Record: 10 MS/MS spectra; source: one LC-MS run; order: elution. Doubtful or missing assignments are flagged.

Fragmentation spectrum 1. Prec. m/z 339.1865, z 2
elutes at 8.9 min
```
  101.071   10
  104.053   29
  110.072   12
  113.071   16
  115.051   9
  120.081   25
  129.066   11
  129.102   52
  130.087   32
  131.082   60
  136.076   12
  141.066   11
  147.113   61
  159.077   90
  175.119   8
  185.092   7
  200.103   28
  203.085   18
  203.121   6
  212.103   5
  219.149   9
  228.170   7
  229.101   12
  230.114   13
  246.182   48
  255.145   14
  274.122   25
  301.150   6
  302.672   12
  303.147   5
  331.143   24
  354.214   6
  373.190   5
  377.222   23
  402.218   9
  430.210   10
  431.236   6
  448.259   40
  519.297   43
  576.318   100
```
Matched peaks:
147.113 y(1) +K
246.182 y(2) +V
377.222 y(3) +M
448.259 y(4) +A
519.297 y(5) +A
576.318 y(6) +G
159.077 b(2) +TG
230.114 b(3) +A
301.150 b(4) +A
129.102 y(1)-H2O
130.087 y(1)-NH3
228.170 y(2)-H2O
431.236 y(4)-NH3
141.066 b(2)-H2O
212.103 b(3)-H2O
131.082 a(2)
101.071 internal-GA-CO
129.066 internal-GA
200.103 internal-GAA
203.085 internal-AM
274.122 internal-AAM
331.143 internal-GAAM
373.190 internal-AAMV
104.053 Imm-M
Putative peptide: TGAAMVK
Posterior probability: 0.95
Error: +1.0 ppm
Precursor neutral mass: 676.358 Da

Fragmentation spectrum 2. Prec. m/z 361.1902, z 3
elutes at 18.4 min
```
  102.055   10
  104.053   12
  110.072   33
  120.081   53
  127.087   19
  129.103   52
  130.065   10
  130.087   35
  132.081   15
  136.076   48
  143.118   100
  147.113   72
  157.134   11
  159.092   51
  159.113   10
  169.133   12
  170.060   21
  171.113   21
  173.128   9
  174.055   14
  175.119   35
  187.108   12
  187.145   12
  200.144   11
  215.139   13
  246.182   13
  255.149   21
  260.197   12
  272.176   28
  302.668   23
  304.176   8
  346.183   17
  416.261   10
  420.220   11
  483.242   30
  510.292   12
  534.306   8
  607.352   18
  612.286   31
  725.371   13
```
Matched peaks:
175.119 y(1) +R
346.183 y(3) +GN
483.242 y(4) +H
612.286 y(5) +E
725.371 y(6) +L
171.113 b(2) +AV
143.118 a(2)
102.055 Imm-E
110.072 Imm-H
159.092 Imm-W
Putative peptide: AVWLEHGNR
Posterior probability: 0.95
Error: +2.1 ppm
Precursor neutral mass: 1080.549 Da

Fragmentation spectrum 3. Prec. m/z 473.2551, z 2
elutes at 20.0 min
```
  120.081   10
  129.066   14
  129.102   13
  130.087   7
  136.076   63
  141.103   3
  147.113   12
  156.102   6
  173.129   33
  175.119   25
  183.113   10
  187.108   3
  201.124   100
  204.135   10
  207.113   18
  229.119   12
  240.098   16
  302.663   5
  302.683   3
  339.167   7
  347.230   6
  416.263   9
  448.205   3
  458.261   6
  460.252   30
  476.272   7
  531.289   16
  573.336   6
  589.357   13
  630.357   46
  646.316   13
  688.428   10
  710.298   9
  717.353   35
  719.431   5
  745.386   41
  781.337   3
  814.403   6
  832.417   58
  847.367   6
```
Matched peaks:
175.119 y(1) +R
460.252 y(4) +GVE
573.336 y(5) +I
630.357 y(6) +G
745.386 y(7) +D
832.417 y(8) +S
201.124 b(2) +IS
814.403 y(8)-H2O
183.113 b(2)-H2O
173.129 a(2)
229.119 internal-VE
Putative peptide: ISDGIGVER
Posterior probability: 0.98
Error: +3.1 ppm
Precursor neutral mass: 944.496 Da

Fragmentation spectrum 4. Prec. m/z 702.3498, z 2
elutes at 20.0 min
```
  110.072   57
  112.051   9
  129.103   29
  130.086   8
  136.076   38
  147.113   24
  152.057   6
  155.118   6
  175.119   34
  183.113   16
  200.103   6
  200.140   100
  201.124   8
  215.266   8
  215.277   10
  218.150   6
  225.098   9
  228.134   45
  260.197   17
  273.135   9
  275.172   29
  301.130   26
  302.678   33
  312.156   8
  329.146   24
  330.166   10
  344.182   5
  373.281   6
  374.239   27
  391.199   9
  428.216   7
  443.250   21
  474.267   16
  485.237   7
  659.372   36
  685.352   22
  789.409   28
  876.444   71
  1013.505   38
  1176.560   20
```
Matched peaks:
175.119 y(1) +R
474.267 y(4) +VAE
789.409 y(7) +SVE
876.444 y(8) +S
1013.505 y(9) +H
1176.560 y(10) +Y
228.134 b(2) +NI
391.199 b(3) +Y
685.352 y(6)-NH3
200.140 a(2)
225.098 internal-HS
273.135 internal-YH-CO
301.130 internal-YH
110.072 Imm-H
136.076 Imm-Y
Putative peptide: NIYHSSVEVAER
Posterior probability: 0.90
Error: +0.7 ppm
Precursor neutral mass: 1402.685 Da

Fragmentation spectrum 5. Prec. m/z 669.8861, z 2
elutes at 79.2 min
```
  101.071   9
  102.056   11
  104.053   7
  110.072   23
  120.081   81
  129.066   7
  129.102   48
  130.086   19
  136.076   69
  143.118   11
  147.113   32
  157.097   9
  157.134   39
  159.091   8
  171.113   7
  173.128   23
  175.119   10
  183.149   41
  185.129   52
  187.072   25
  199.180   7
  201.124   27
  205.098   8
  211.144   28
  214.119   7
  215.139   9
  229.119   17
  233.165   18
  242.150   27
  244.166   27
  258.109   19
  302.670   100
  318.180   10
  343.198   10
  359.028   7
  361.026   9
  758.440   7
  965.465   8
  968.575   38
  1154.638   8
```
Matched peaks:
147.113 y(1) +K
318.180 y(3) +NG
758.440 y(7)
968.575 y(9) +PI
1154.638 y(11) +GE
185.129 b(2) +LA
242.150 b(3) +G
129.102 y(1)-H2O
130.086 y(1)-NH3
157.134 a(2)
258.109 internal-AGE
102.056 Imm-E
Putative peptide: LAGEPIDILVNGK
Posterior probability: 0.90
Error: +1.6 ppm
Precursor neutral mass: 1337.758 Da

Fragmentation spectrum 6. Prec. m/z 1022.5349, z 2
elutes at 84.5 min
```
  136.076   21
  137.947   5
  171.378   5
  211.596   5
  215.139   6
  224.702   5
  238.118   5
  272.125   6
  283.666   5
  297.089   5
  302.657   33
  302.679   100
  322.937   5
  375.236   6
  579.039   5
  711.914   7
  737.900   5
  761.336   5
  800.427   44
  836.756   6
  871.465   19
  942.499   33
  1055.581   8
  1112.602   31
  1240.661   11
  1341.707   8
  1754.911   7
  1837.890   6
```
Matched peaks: no assignments
Putative peptide: no peptide assigned
Precursor neutral mass: 2043.055 Da

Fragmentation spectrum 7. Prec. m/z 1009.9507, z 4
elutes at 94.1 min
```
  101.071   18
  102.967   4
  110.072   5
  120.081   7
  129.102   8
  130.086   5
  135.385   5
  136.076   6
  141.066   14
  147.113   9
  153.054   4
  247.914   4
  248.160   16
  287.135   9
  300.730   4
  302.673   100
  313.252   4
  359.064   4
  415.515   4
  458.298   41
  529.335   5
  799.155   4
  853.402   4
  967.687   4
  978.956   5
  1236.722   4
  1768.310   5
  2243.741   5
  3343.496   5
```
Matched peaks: no assignments
Putative peptide: no reliable match
Precursor neutral mass: 4035.774 Da

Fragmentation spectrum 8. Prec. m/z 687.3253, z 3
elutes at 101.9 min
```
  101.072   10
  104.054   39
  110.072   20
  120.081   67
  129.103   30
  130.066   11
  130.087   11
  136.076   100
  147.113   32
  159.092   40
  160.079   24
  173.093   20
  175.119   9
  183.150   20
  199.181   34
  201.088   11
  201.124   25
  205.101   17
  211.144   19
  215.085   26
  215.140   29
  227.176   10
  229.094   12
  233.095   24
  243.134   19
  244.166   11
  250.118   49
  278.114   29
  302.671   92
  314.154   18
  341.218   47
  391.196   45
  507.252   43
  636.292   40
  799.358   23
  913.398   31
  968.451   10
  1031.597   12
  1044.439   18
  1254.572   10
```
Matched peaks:
175.119 y(1) +R
507.252 y(5)
636.292 y(6) +E
799.358 y(7) +Y
913.398 y(8) +N
1044.439 y(9) +M
1254.572 y(11) +PL
278.114 b(2) +NY
391.196 b(3) +L
250.118 a(2)
183.150 internal-PL-CO
211.144 internal-PL
104.054 Imm-M
136.076 Imm-Y
159.092 Imm-W
Putative peptide: NYLWAASPLMNYESTGSR
Posterior probability: 0.99
Error: +3.5 ppm
Precursor neutral mass: 2058.954 Da

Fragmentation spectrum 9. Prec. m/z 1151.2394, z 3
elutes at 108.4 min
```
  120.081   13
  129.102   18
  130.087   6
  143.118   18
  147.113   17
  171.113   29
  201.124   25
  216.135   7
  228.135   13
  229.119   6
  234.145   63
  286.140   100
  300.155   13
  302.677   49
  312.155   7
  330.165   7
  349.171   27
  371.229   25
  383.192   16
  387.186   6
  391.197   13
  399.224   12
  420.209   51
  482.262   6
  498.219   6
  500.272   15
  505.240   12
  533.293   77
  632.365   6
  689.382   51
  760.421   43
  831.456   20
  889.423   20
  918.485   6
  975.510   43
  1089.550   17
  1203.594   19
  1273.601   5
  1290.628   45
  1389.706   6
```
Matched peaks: no assignments
Putative peptide: no reliable match
Precursor neutral mass: 3450.696 Da

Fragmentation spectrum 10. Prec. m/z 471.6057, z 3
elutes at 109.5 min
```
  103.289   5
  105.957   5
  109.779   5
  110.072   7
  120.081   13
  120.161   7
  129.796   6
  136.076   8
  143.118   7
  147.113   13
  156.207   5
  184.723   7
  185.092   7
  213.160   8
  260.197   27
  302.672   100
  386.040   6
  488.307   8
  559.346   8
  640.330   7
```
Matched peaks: no assignments
Putative peptide: unknown
Precursor neutral mass: 1411.795 Da

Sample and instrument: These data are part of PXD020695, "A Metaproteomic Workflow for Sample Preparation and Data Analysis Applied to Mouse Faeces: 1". Conditions of this sample: organism: mouse gut metagenome; material: faeces. The peptides come from proteins digested with trypsin. Spectra from Q Exactive HF, fragmentation method HCD.